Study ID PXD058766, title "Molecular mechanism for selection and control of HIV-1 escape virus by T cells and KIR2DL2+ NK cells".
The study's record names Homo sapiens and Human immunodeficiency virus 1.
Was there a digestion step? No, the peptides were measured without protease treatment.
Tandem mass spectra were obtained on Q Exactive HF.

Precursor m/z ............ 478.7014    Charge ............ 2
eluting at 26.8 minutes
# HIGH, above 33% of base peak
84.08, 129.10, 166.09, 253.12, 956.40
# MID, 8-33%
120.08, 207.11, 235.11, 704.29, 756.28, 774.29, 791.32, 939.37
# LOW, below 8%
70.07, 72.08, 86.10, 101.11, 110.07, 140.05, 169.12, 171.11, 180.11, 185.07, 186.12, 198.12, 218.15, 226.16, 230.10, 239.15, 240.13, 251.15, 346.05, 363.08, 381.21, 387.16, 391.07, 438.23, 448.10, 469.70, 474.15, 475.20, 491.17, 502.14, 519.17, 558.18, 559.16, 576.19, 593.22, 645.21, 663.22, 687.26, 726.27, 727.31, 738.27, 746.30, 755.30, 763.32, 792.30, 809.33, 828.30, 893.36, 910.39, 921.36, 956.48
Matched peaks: 70.07 (immonium P) | 84.08 (immonium K-NH3) | 101.11 (immonium K) | 120.08 (immonium F) | 166.09 (y1) | 235.11 (y2-H2O) | 253.12 (y2) | 381.21 (y3) | 387.16 (b8-H2O++) | 438.23 (y4) | 469.70 (p-H2O++) | 491.17 (a5) | 502.14 (b5-NH3) | 519.17 (b5) | 558.18 (b6-H2O) | 559.16 (b6-NH3) | 576.19 (b6) | 687.26 (b7-NH3) | 704.29 (b7) | 763.32 (a8) | 774.29 (b8-NH3) | 791.32 (b8) | 956.40 (p)
First choice: SCPQCGKSF, probability 0.95
Modified residues: none; Calculated monoisotopic mass: 955.3892 Da; Error: -1.0 ppm; Bonds covered: 4 of 8; Taxon: Homo sapiens; Order not shown by the fragments: S1-C5